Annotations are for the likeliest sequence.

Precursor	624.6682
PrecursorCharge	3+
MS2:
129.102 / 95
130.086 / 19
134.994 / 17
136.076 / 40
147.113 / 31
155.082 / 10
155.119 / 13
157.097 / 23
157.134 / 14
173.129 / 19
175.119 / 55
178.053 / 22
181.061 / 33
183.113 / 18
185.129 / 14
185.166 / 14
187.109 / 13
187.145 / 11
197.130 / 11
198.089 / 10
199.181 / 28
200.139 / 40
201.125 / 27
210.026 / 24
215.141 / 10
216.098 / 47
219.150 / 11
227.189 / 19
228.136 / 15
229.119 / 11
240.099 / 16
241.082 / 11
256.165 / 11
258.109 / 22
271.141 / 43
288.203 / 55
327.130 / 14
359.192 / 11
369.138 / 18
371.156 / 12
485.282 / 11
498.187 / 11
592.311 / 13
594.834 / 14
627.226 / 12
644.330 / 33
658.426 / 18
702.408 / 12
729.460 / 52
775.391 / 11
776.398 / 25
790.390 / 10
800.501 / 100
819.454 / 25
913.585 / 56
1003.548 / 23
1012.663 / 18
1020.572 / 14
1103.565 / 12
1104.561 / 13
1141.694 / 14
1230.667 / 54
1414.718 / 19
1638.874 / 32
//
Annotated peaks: 175.119: y1+ +R; 658.426: y5+; 729.460: y6+ +A; 800.501: y7+ +A; 913.585: y8+ +I; 1141.694: y10+ +EV; 216.098: b2+ +SQ; 200.139: y3-NH3++; 1638.874: y14-NH3+; 819.454: y14-H2O++; 198.089: b2-H2O+; 327.130: b3-NH3+; 256.165: IAA internal
Top candidate: SQQEEQEVIAAELLKR via the M+1 peak
Confidence: 0.98
Not ruled out: -
Mods: none | Theoretical neutral mass: 1869.9796 Da | Bond coverage: 7 of 15 | From protein: Zinc finger protein RTS2 (RTS2, P40962) | Organism: Saccharomyces cerevisiae | Order not shown by the fragments: S1-Q2, Q3-Q6, E7-V8, E12-K15

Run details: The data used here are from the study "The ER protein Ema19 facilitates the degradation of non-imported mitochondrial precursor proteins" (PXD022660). The study covers Chlamydomonas reinhardtii and Saccharomyces cerevisiae. Conditions of this sample: material: cell lysate; medium: full medium with 2% glucose; extract: GFP-Trap co-immunoprecipitation, on-bead tryptic digest. For digestion, trypsin was used. Data were collected on Q Exactive HF. Fragment m/z values are singly charged equivalents where a charge could be assigned, and as recorded otherwise.